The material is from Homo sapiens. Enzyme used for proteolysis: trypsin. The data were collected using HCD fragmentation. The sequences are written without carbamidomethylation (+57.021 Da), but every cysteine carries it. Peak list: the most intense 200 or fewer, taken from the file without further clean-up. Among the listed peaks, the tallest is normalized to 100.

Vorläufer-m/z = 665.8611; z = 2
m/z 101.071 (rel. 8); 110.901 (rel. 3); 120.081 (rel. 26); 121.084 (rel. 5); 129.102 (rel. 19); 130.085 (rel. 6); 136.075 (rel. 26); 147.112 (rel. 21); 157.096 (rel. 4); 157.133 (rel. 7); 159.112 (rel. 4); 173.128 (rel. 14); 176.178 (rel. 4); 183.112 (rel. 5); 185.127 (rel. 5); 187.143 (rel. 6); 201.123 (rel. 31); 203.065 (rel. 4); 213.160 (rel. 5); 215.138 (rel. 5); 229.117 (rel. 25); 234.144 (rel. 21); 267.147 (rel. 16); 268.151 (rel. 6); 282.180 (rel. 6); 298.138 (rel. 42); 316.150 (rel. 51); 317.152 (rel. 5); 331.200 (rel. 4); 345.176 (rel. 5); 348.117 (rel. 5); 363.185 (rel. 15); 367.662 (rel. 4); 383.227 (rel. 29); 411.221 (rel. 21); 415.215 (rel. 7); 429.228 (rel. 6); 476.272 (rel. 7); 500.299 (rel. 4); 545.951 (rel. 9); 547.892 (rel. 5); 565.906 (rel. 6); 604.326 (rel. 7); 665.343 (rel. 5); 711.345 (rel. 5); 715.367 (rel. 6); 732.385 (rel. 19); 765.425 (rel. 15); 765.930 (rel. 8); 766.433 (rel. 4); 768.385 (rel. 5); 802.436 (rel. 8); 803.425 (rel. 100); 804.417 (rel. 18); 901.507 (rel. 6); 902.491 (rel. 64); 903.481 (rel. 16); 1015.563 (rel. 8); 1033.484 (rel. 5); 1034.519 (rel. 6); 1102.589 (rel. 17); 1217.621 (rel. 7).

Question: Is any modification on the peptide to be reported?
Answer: Yes; deamidation on Q10.

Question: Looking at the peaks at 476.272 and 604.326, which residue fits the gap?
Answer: The peaks are 128.054 apart, matching glutamine (Q) with residue mass 128.059.

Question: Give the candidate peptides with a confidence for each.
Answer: LDSLVAQQLQ(+0.98)SK
P(correct): 99%
Also possible: nothing close

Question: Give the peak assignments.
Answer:
803.43 y7
902.49 y8
316.15 b3
298.14 b3-H2O
201.12 a2
229.12 b2
411.22 b4-H2O
234.14 y2
147.11 y1
129.10 y1-H2O
732.39 y6
363.19 y3
101.07 Q immonium
1015.56 y9
1217.62 y11
415.22 int. DSLV
476.27 y4
604.33 y5
715.37 y6-NH3
130.09 y1-NH3
429.23 b4
345.18 y3-H2O
317.15 b3 iso1
213.16 int. LV
203.07 int. DS